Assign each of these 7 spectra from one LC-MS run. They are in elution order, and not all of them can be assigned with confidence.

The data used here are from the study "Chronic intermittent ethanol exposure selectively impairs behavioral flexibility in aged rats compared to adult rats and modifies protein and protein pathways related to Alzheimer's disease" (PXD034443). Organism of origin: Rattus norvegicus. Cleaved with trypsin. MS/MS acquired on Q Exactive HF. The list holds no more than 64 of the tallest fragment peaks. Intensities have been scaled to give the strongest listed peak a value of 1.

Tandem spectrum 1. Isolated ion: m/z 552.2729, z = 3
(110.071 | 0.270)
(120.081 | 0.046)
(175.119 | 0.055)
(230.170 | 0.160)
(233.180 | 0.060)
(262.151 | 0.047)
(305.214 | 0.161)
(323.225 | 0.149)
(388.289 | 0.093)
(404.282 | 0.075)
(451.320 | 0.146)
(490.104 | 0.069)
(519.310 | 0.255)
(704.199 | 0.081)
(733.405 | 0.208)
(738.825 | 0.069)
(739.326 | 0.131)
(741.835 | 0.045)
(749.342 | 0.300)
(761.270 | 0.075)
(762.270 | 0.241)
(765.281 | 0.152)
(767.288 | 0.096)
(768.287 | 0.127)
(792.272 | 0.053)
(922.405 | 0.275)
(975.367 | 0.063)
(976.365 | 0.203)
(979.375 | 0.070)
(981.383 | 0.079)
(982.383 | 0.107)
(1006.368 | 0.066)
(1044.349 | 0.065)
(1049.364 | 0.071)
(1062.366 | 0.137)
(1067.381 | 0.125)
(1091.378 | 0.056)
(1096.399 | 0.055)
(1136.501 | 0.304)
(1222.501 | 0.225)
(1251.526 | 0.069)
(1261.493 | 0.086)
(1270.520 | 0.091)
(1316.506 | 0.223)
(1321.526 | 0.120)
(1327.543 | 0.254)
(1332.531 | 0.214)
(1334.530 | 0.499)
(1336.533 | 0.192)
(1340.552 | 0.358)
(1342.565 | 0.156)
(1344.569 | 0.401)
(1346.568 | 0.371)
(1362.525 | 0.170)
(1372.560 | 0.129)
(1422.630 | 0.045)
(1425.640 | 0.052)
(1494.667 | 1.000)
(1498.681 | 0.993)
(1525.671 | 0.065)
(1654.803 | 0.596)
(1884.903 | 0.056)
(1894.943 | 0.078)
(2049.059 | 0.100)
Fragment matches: 451.320 = y1 +K(tmtpro) | 922.405 = y4 +C(cam)C(cam)E(na) | 1136.501 = y6 +VD | 1251.526 = y7 +D | 404.282 = b1 +(tmtpro)-V | 519.310 = b2 +D | 733.405 = b4 +VD | 1654.803 = precursor | 305.214 = cleaved tag
Top candidate: (tmtpro)-VDVDC(cam)C(cam)EK(tmtpro), carrying a sodium ion in place of a proton (+21.982 Da) at an undetermined site 0.40

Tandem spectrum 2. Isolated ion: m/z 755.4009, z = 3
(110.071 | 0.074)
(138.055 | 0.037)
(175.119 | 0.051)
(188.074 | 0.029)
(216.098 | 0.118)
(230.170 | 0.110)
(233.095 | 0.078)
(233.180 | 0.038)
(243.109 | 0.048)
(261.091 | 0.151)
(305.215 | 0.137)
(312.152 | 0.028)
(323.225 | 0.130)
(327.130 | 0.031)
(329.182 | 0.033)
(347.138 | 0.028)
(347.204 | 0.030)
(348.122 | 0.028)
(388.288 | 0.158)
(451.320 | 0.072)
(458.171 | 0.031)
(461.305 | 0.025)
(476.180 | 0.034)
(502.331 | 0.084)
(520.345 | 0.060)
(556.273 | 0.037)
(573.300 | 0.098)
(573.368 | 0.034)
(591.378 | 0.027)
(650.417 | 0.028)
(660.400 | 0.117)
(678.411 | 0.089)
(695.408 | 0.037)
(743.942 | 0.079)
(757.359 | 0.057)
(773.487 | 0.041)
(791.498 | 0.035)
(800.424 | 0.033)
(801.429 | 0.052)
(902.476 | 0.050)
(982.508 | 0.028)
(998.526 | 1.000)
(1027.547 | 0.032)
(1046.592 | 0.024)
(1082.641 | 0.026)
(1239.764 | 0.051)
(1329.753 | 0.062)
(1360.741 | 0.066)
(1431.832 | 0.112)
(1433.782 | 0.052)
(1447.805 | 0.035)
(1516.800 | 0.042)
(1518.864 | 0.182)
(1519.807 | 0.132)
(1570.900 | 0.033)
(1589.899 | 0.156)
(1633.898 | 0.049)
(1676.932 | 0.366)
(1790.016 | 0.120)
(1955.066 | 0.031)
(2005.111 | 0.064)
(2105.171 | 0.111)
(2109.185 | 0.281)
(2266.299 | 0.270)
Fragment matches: 175.119 = y1 +R | 347.204 = y3 +TA | 573.300 = y5 +PE | 800.424 = y8 +GGL | 998.526 = y10 +PT | 261.091 = b2 +ME | 348.122 = b3 +S | 476.180 = b4 +Q | 556.273 = y5-NH3 | 1570.900 = y13-H2O | 458.171 = b4-H2O | 233.095 = a2 | 216.098 = int. TGG | 329.182 = int. SQL | 573.368 = int. ASK(tmtpro)-H2O | 591.378 = int. ASK(tmtpro) | 678.411 = int. SASK(tmtpro) | 305.215 = cleaved tag
Top candidate: MESQLSASK(tmtpro)PTGGLPETAR 0.90

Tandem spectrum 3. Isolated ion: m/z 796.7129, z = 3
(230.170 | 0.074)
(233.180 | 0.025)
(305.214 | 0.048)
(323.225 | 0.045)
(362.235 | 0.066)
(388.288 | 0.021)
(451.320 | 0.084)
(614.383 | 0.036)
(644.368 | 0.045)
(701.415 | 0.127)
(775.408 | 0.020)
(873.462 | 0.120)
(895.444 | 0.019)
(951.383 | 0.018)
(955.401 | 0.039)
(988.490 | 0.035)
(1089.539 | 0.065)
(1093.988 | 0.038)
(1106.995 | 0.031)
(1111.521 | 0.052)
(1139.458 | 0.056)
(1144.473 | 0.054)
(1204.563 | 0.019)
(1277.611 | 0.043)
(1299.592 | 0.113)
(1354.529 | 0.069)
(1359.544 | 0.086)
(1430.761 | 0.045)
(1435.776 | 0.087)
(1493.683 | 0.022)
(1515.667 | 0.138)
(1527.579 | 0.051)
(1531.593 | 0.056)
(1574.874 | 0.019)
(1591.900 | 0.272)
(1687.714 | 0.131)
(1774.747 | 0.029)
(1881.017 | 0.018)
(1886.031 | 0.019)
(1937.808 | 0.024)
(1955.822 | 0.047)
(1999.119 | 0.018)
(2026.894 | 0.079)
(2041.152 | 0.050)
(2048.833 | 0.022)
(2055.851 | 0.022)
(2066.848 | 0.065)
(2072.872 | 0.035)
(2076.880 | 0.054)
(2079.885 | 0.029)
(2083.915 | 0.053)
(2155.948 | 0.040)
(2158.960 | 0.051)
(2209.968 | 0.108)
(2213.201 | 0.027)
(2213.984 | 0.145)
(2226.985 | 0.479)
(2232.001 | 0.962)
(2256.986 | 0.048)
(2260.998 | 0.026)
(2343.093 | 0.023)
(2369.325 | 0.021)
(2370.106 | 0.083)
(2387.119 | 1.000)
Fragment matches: 451.320 = y1 +K(tmtpro) | 614.383 = y2 +Y | 701.415 = y3 +S | 873.462 = y5 +GD | 988.490 = y6 +D | 1089.539 = y7 +T | 2026.894 = y16 | 362.235 = b1 +(tmtpro)-G | 644.368 = b4 +PGQ | 775.408 = b5 +M | 1299.592 = b10 | 1515.667 = b12 +TD | 1687.714 = b14 +GD | 1774.747 = b15 +S | 1937.808 = b16 +Y | 305.214 = cleaved tag
Top candidate: (tmtpro)-GPGQMTTNADTDGDSYK(tmtpro) and a sodium ion in place of a proton (+21.982 Da), position not fixed by the fragments 0.90

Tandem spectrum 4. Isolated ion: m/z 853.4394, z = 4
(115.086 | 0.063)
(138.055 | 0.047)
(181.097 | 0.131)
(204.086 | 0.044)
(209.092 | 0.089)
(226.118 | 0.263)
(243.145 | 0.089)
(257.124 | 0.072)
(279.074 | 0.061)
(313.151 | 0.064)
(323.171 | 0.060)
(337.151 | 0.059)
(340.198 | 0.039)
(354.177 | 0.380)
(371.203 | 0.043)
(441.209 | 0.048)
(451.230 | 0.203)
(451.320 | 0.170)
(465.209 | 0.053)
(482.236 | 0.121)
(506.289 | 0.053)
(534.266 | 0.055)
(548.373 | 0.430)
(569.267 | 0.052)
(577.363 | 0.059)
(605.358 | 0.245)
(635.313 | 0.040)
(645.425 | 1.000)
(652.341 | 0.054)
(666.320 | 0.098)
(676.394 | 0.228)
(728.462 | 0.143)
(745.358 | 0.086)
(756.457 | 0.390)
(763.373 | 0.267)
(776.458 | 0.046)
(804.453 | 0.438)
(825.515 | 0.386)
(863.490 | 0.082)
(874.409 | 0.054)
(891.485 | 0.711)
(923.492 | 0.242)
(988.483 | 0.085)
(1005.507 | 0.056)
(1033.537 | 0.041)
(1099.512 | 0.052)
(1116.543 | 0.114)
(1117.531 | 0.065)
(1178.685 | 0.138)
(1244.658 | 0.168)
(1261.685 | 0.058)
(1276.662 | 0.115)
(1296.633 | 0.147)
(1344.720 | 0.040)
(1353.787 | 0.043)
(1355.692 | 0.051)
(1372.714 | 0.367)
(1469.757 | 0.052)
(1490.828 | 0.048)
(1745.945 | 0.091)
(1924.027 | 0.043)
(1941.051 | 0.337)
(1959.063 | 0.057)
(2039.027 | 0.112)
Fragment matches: 451.320 = y1 +K(tmtpro) | 548.373 = y2 +P | 645.425 = y3 +P | 923.492 = y5 +PT(ph) | 1276.662 = y8 +PQQ | 2039.027 = y15 | 506.289 = b3 +(tmtpro)-GSG | 605.358 = b4 +V | 676.394 = b5 +A | 804.453 = b6 +Q | 891.485 = b7 +S | 1244.658 = b10 +PQQ | 1372.714 = b11 +Q | 1469.757 = b12 +P | 728.462 = y4-H3PO4 | 825.515 = y5-H3PO4 | 1033.537 = y6-H2O | 1178.685 = y8-H3PO4 | 1490.828 = y11-H3PO4 | 1941.051 = y15-H3PO4 | 1355.692 = b11-NH3 | 577.363 = a4 | 776.458 = a6 | 863.490 = a7 | 1344.720 = a11 | 226.118 = int. PQ | 257.124 = int. QQ | 279.074 = int. PT(ph) | 313.151 = int. QSP | 323.171 = int. QPP | 354.177 = int. PQQ | 441.209 = int. QSPQ | 451.230 = int. QQPP | 482.236 = int. PQQQ | 635.313 = int. PPQQPS | 666.320 = int. PQQPSQ
Top candidate: (tmtpro)-GSGVAQSPQQQPPQQPSQPQQPT(ph)PPK(tmtpro) 0.99

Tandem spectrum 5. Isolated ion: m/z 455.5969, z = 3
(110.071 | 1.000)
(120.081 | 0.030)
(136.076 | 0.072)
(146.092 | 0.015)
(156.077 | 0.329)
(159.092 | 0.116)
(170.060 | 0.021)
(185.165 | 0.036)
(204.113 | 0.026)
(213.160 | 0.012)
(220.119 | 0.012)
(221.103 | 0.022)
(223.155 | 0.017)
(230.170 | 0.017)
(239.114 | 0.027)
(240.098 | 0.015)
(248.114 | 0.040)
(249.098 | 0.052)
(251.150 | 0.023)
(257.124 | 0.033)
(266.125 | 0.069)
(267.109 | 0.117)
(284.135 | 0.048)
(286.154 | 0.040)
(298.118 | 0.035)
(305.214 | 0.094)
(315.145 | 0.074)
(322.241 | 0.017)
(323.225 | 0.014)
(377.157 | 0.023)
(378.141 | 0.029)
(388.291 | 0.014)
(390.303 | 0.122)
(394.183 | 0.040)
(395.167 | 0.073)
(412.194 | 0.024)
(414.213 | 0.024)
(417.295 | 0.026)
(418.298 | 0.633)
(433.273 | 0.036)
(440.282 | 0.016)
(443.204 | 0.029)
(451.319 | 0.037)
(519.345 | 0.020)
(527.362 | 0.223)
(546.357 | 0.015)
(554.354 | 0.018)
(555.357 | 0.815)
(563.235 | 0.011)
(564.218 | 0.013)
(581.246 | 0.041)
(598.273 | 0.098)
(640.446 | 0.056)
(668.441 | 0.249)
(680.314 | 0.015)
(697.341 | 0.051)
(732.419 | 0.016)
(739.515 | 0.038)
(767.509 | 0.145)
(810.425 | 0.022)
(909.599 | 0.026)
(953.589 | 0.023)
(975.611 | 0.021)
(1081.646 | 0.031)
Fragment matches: 156.077 = y1 +H | 284.135 = y2 +Q | 412.194 = y3 +Q | 598.273 = y4 +W | 697.341 = y5 +V | 810.425 = y6 +L | 418.298 = b1 +(tmtpro)-L | 555.357 = b2 +H | 668.441 = b3 +L | 767.509 = b4 +V | 953.589 = b5 +W | 1081.646 = b6 +Q | 266.125 = y2-H2O | 267.109 = y2-NH3 | 394.183 = y3-H2O | 395.167 = y3-NH3 | 581.246 = y4-NH3 | 680.314 = y5-NH3 | 390.303 = a1 | 527.362 = a2 | 640.446 = a3 | 739.515 = a4 | 185.165 = int. LV-CO | 213.160 = int. LV | 223.155 = int. HL-CO | 251.150 = int. HL | 257.124 = int. QQ | 286.154 = int. VW | 315.145 = int. WQ | 414.213 = int. VWQ | 443.204 = int. WQQ | 110.071 = immonium H | 159.092 = immonium W | 305.214 = cleaved tag
Top candidate: (tmtpro)-LHLVWQQH 0.99

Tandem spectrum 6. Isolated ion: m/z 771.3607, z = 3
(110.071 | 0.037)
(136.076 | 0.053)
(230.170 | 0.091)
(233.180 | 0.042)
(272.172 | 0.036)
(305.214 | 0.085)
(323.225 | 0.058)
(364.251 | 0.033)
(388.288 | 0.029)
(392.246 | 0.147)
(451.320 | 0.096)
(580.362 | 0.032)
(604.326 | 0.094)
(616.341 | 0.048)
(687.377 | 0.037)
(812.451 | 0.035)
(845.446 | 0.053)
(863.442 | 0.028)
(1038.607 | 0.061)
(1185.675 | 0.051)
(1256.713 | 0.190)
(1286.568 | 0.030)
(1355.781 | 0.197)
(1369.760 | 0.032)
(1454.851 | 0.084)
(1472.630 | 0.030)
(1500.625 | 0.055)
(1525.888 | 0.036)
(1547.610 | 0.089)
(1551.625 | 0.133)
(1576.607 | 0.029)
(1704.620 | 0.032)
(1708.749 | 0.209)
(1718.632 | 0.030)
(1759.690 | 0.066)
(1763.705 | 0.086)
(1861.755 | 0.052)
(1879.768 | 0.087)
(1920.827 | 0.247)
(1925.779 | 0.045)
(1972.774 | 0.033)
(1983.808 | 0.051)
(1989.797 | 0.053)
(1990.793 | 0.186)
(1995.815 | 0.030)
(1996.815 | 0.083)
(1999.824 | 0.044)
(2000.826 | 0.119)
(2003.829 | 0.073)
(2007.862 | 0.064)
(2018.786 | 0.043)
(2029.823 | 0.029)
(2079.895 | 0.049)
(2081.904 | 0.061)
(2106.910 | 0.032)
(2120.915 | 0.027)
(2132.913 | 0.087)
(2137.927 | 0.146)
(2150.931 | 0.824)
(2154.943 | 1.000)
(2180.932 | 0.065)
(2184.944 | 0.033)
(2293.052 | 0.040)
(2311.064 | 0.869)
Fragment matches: 451.320 = y1 +K(tmtpro) | 580.362 = y2 +E | 812.451 = y4 +TM | 1286.568 = y7 +C(cam)YE(na) | 1708.749 = y11 | 1920.827 = y13 +PD | 392.246 = b1 +(tmtpro)-S | 604.326 = b3 +PD | 863.442 = b6 +TSA | 1500.625 = b10 | 1861.755 = b13 +TME | 364.251 = a1 | 1472.630 = a10 | 136.076 = immonium Y | 305.214 = cleaved tag
Top candidate: (tmtpro)-SPDTSAYC(cam)YETMEK(tmtpro) + a sodium ion in place of a proton (+21.982 Da) (site open) 0.90

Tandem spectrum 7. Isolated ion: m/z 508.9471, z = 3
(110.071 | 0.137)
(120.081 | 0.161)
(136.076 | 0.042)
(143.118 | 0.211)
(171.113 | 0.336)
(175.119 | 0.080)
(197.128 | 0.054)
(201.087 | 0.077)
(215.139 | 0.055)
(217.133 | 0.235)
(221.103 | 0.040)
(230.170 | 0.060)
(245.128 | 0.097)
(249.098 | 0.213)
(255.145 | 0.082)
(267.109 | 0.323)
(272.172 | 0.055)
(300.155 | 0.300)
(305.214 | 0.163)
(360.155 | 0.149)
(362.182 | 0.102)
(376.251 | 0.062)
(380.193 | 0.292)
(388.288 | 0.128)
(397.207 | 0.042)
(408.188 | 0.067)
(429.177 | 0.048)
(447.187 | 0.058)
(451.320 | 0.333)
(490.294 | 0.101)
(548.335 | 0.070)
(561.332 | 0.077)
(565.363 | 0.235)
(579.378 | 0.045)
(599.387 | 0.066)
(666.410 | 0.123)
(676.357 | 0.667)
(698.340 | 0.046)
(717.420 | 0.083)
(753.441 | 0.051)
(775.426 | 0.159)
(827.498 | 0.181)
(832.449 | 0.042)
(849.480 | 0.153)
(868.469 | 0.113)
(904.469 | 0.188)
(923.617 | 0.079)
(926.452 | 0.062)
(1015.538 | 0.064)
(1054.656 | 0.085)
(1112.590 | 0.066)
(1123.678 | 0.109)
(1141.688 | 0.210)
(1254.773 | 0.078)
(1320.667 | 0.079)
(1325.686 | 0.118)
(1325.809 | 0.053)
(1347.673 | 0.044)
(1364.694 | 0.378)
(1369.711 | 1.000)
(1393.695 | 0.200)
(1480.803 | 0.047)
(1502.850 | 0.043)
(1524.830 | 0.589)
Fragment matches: 175.119 = y1 +R | 272.172 = y2 +P | 599.387 = y5 +IIT | 849.480 = y7 +VE(na) | 376.251 = b1 +(tmtpro)-A | 490.294 = b2 +N | 561.332 = b3 +A | 676.357 = b4 +D | 775.426 = b5 +V | 926.452 = b6 +E(na) | 255.145 = y2-NH3 | 832.449 = y7-NH3 | 1524.830 = precursor | 305.214 = cleaved tag
Top candidate: (tmtpro)-ANADVEIITPR plus a sodium ion in place of a proton (+21.982 Da), site not determined 0.90